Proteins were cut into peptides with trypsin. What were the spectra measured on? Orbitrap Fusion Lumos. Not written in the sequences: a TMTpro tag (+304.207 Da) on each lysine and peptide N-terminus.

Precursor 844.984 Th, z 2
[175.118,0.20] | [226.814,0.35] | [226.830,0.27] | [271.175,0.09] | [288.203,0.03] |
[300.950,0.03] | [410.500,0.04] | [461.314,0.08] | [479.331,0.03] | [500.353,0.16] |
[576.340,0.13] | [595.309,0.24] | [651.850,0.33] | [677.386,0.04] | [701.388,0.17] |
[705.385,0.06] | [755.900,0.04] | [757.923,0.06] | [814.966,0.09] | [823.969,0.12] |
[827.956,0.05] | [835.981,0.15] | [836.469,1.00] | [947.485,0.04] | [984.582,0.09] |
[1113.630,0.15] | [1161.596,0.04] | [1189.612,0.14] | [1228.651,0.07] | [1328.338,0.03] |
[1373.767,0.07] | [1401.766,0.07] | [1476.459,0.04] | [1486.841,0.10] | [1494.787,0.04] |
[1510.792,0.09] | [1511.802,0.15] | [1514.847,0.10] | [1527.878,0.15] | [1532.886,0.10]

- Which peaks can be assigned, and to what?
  {"y1+": 175.118, "y2-NH3+": 271.175, "y2+": 288.203, "b1+": 461.314, "y4+": 500.353, "b2+": 576.340, "b7++": 595.309, "b8++": 651.850, "a3+": 677.386, "b9++": 701.388, "b3+": 705.385, "b10++": 757.923, "prec-H2O++": 835.981, "prec-NH3++": 836.469, "b5+": 947.485, "y8+": 984.582, "y9+": 1113.630, "b7+": 1189.612, "y10+": 1228.651, "a9+": 1373.767, "b9+": 1401.766, "b10+": 1514.847}

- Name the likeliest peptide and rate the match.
  RDEQNLELVLR
Estimated probability: 99%
Other contenders: n/a

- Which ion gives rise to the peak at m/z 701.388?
  At m/z 701.388: b9++, corresponding to the first 9 residues (RDEQNLELV), charge 2+.

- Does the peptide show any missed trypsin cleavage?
  n = 1; after R1.

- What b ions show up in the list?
  b1, b2, b3, b5, b7, b8, b9 and b10.